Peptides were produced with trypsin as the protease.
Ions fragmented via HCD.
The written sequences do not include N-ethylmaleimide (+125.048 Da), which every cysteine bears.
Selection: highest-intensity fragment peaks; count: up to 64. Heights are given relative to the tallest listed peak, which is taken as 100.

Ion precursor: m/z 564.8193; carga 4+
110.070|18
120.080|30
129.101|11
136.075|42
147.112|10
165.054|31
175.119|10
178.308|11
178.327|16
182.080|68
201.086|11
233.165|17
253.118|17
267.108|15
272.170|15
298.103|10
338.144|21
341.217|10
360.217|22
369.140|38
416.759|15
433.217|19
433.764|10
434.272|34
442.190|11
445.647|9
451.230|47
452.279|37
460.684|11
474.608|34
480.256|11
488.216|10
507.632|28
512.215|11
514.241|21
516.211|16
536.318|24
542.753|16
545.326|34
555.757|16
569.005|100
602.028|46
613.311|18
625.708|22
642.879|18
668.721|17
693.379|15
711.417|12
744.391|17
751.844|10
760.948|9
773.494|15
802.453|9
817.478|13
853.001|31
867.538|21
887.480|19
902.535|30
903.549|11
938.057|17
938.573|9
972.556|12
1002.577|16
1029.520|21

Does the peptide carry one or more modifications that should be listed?
No modification to report.

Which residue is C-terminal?
Tyrosine, written Y.

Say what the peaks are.
110.07 imm. H | 136.08 imm. Y | 182.08 y1 | 201.09 int. AE | 253.12 y2 | 360.22 b6(2+) | 416.76 b7(2+) | 452.28 b8(2+) | 474.61 b13(3+) | 507.63 b14(3+) | 545.33 b15(3+) | 569.01 b16(3+) | 602.03 b17(3+) | 625.71 b18(3+) | 642.88 b12(2+) | 668.72 b19(3+) | 711.42 b13(2+) | 760.95 b14(2+) | 817.48 b15(2+) | 853.00 b16(2+) | 887.48 y17(2+) | 902.54 b17(2+) | 903.55 b8 | 938.06 b18(2+) | 1002.58 b19(2+)

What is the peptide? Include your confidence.
LRNVVHLAPVANHVLAVAEAY
Estimated probability: 99%
Not ruled out: nothing close

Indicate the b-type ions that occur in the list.
b6, b7, b8, b12, b13, b14, b15, b16, b17, b18 and b19.